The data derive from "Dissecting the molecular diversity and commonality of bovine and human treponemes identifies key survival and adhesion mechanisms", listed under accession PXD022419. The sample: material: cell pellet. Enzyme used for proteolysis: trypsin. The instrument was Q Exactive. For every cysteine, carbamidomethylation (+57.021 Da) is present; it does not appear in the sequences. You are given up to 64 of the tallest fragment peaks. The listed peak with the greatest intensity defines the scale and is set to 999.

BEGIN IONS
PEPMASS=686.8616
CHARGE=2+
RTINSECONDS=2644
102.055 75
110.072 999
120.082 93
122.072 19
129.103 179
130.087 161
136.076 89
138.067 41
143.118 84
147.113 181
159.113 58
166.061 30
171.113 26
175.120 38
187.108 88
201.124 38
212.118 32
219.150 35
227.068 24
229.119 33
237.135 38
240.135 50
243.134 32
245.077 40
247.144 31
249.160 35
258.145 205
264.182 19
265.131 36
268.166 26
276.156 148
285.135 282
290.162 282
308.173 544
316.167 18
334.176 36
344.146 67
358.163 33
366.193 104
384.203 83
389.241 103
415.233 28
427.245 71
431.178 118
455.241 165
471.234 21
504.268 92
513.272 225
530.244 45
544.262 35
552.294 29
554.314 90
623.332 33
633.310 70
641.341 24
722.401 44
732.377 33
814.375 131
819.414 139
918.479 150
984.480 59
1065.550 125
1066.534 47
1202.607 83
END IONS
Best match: AVHFVSVEDIEK
Reliability: very strong
Mods: none
Precursor error: +3.8 ppm
Matched intensity: 83%
Bond coverage: 10 of 11
Protein match: Class B acid phosphatase (aphA, A0A0B7GUH3)
Stretches of unproven order: A1-V2
Annotated peaks:
  147.113 y1
  276.156 y2
  389.241 y3
  504.268 y4
  633.310 y5
  732.377 y6
  819.414 y7
  918.479 y8
  1065.550 y9
  1202.607 y10
  171.113 b2
  308.173 b3
  455.241 b4
  554.314 b5
  641.341 b6
  984.480 b9
  129.103 y1-H2O
  130.087 y1-NH3
  258.145 y2-H2O
  290.162 b3-H2O
  623.332 b6-H2O
  722.401 b7-H2O
  143.118 a2
  427.245 a4
  159.113 internal-VS-CO
  187.108 internal-VS
  201.124 internal-VE-CO
  219.150 internal-FV-CO
  227.068 internal-ED-H2O
  229.119 internal-VE
  237.135 internal-VH
  243.134 internal-IE
  245.077 internal-ED
  247.144 internal-FV
  285.135 internal-HF
  316.167 internal-FVS-H2O
  334.176 internal-FVS
  344.146 internal-VED
  358.163 internal-EDI
  384.203 internal-VHF
  431.178 internal-SVED
  471.234 internal-HFVS
  102.055 imm E
  110.072 imm H
  120.082 imm F